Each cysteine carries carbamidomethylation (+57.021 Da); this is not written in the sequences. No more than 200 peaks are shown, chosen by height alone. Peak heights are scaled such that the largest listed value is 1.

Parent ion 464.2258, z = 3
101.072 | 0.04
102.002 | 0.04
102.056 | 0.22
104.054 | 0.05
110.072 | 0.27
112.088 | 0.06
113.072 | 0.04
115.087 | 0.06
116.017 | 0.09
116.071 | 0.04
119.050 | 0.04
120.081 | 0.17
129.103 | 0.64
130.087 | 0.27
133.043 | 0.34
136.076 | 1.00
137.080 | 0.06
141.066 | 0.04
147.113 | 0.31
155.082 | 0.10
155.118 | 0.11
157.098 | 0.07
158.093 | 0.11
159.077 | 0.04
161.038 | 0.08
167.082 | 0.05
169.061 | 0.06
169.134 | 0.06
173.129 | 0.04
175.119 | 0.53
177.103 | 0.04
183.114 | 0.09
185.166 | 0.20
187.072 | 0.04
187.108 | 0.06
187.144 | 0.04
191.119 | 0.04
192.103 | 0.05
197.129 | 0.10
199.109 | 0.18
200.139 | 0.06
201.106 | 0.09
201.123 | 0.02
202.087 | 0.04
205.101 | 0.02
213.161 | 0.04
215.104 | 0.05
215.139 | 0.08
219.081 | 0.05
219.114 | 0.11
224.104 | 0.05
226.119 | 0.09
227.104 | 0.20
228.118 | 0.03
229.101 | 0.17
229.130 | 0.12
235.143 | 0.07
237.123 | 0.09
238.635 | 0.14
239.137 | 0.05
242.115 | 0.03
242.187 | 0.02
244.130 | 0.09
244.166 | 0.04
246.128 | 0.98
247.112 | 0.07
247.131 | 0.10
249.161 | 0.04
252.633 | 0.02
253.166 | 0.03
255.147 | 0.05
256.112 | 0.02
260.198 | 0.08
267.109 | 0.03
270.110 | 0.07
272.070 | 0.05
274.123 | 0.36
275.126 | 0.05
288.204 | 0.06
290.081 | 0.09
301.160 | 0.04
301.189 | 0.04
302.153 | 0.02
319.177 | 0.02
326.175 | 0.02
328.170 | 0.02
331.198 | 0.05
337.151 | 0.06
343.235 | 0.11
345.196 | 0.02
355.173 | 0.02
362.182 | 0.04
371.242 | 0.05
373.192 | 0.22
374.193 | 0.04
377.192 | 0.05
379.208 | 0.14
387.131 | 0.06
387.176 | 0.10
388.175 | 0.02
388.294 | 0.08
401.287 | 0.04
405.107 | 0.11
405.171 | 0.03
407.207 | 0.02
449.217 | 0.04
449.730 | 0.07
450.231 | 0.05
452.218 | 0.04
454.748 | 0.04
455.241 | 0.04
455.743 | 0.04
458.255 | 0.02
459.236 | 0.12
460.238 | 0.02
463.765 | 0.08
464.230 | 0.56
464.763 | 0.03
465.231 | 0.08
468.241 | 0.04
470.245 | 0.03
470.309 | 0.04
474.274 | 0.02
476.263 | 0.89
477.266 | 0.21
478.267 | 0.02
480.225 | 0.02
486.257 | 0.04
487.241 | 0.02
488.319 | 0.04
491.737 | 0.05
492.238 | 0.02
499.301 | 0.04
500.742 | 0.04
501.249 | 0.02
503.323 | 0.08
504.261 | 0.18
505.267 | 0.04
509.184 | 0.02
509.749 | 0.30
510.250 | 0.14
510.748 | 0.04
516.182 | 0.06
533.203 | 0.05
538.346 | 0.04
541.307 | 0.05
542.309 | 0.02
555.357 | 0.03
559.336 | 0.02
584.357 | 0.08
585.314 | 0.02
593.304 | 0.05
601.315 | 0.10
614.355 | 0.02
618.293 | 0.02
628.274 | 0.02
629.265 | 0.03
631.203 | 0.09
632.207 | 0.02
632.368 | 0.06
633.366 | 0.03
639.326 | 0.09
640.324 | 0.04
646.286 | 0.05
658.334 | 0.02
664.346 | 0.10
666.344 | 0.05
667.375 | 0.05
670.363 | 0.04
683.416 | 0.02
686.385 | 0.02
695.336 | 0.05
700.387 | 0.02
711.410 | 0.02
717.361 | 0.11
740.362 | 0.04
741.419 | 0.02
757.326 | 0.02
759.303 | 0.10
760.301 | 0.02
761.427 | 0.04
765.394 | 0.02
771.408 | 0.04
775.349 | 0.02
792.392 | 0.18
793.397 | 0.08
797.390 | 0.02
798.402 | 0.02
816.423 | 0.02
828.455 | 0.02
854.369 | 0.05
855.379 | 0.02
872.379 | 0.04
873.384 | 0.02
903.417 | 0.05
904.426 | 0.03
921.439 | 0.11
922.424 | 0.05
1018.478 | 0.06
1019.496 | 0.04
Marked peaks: 147.11 y1 +K, 260.20 y2 +I, 388.29 y3 +K, 503.32 y4 +D, 632.37 y5 +E, 792.39 y6 +C, 921.44 y7 +E, 1018.48 y8 +P, 509.75 y8++, 274.12 b2 +CL, 373.19 b3 +V, 470.25 b4 +P, 129.10 y1-H2O, 130.09 y1-NH3, 242.19 y2-H2O, 614.36 y5-H2O, 903.42 y7-H2O, 452.22 y7-H2O++, 500.74 y8-H2O++, 256.11 b2-H2O, 133.04 a1, 246.13 a2, 345.20 a3, 464.23 parent+++, 326.18 int VPE, 405.11 int CED, 486.26 int EDKI, 533.20 int CEDK, 631.20 int PECED, 759.30 int PECEDK, 102.06 Imm-E, 247.13 a2 M+1, 275.13 b2 M+1, 374.19 b3 M+1, 510.25 y8++ M+1, 510.75 y8++ M+2, 632.21 int PECED M+1, 633.37 y5 M+1, 760.30 int PECEDK M+1, 793.40 y6 M+1, 904.43 y7-H2O M+1
Candidates: {"CLVPECEDKIK": "99%"}
Elemental formula: C58H99N15O20S2 | Monoisotopic mass: 1389.6632 Da | Precursor mass error: -5.5 ppm | Cleavages seen: 9 of 10 | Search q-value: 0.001 | From protein: proline--tRNA ligase (NCU04449, Q7RWB7) | Residues: 482-492 | Species: Neurospora crassa | Neutral mass: 1389.656 Da | Residues the ladder does not order: C1-L2

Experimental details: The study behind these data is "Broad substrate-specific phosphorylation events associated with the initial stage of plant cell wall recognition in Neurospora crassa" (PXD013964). Organism of origin: Neurospora crassa. Sample details: strain: FGSC 2489; genotype: wild type; medium: Vogel's salts, pre-grown on 2% sucrose; treatment: D-xylose; dose: 2 mM; time: 2 minute. Peptides were produced with trypsin as the protease. MS instrument: Q Exactive.